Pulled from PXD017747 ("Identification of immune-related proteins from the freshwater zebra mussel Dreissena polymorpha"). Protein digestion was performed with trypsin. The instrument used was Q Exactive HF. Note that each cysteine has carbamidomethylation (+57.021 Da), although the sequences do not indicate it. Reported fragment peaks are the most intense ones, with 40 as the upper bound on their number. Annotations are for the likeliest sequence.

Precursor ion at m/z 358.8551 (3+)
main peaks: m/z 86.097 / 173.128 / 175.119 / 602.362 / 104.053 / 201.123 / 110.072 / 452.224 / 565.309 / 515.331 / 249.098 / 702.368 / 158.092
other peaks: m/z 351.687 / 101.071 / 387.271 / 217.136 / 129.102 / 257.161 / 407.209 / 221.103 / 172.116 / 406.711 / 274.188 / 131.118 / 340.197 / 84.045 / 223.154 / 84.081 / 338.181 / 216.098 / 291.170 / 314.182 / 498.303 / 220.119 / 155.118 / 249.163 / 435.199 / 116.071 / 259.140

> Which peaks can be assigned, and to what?
mz,ion
86.097,imm L/I
175.119,y1
104.053,imm M
110.072,imm H
452.224,y3
565.309,y4
702.368,y5
158.092,y1-NH3
351.687,y5(2+)
101.071,imm Q
217.136,a2
84.045,imm Q-NH3
338.181,y2
435.199,y3-NH3

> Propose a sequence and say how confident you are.
MLQHINYR (prob. 99%)

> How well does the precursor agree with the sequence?
Calc. m/z 358.8553, error -0.5 ppm.

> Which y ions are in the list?
y1, y2, y3, y4 and y5.

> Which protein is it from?
Sm protein B (DPMN_170371, A0A9D4DXQ6), residues 9 to 16.